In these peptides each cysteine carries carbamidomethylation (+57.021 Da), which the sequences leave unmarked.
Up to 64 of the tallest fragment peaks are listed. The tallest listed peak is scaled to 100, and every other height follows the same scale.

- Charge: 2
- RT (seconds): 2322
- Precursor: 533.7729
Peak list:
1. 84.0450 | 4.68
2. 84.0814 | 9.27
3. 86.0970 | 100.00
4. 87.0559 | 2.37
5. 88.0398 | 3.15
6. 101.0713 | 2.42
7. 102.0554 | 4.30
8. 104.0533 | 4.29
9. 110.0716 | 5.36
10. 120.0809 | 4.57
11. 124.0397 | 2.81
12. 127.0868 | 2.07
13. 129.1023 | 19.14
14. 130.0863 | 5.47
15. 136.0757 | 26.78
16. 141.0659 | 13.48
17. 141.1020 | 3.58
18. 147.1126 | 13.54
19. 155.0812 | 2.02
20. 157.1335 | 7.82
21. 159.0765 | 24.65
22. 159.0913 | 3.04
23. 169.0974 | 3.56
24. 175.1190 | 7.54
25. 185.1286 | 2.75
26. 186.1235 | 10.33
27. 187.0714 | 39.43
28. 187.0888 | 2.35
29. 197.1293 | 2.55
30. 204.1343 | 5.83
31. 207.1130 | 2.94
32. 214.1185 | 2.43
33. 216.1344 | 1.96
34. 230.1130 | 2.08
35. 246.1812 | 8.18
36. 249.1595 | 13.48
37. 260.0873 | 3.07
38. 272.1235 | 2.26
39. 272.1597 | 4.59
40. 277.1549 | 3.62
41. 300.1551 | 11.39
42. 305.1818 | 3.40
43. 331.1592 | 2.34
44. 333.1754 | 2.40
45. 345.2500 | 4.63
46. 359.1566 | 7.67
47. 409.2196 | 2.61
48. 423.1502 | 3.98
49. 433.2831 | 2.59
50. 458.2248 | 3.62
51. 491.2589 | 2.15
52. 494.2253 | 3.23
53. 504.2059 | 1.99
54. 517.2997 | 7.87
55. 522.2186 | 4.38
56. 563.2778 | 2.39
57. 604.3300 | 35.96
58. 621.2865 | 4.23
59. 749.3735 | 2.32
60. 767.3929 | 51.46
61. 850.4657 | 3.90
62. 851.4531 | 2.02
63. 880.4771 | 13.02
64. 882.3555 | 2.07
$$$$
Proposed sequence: GEIYSGDVVK, 99%
Chemical formula: C47H75N11O17
Theoretical neutral mass: 1065.5342 Da
Precursor mass error: -2.8 ppm
Explained intensity: 75%
Backbone bonds with an ion: 7 of 9
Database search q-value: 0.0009
Explained peaks: Imm-E-H2O at 84.0450 | Imm-K-NH3 at 84.0814 | Imm-L/I at 86.0970 | Imm-D at 88.0398 | Imm-E at 102.0554 | y1-H2O at 129.1023 | y1-NH3 at 130.0863 | Imm-Y at 136.0757 | y1 at 147.1126 | a2 at 159.0765 | b2 at 187.0714 | y2 at 246.1812 | internal IY-CO at 249.1595 | internal SGD at 260.0873 | internal GDV at 272.1235 | a3 at 272.1597 | internal IY at 277.1549 | b3 at 300.1551 | y3 at 345.2500 | internal SGDV at 359.1566 | internal YSGD at 423.1502 | y5 at 517.2997 | y6 at 604.3300 | y7 at 767.3929 | y8 at 880.4771

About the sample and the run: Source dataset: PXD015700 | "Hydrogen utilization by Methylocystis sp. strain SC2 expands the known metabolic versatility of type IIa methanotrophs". The sample is from Methylocystis hydrogenophila. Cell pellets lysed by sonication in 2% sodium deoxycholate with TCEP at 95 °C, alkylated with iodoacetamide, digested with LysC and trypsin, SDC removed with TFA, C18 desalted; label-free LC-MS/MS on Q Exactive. Sample conditions: strain: SC2; material: cells. For digestion, trypsin was used. Mass spectrometer: Q Exactive.